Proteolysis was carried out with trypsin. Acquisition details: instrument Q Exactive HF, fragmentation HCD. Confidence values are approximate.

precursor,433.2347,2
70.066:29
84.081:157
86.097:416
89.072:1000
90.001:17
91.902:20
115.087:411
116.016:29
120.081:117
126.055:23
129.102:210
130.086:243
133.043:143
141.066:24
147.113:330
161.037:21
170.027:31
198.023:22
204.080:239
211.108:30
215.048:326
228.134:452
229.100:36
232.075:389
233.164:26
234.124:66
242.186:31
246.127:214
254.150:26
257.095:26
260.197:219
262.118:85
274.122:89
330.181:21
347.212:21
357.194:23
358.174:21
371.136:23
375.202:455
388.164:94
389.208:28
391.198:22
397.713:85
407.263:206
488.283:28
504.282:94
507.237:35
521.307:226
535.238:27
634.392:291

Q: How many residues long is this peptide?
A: Number of residues: 7.

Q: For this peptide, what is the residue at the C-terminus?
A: Lysine (K).

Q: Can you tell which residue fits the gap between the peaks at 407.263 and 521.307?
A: Taking the difference yields 114.044, in agreement with asparagine (N), residue mass 114.043.

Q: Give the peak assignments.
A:
m/z 147.113: y1+
m/z 260.197: y2+
m/z 407.263: y3+
m/z 521.307: y4+
m/z 634.392: y5+
m/z 397.713: y6++
m/z 232.075: b2+
m/z 129.102: y1-H2O+
m/z 130.086: y1-NH3+
m/z 242.186: y2-H2O+
m/z 504.282: y4-NH3+
m/z 204.080: a2+
m/z 228.134: int LN
m/z 234.124: int NF-CO
m/z 246.127: int C(cam)L-CO
m/z 262.118: int NF
m/z 274.122: int C(cam)L
m/z 375.202: int LNF
m/z 388.164: int C(cam)LN
m/z 488.283: int LNFL
m/z 84.081: imm(K-NH3)
m/z 86.097: imm(L/I)
m/z 120.081: imm(F)
m/z 133.043: imm(C(cam))

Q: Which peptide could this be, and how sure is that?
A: AC(cam)LNFLK
ID confidence: 99%

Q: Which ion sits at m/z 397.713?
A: mz=397.713; ion=y6++; description=the last 6 residues (CLNFLK), charge 2+

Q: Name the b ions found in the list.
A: b2.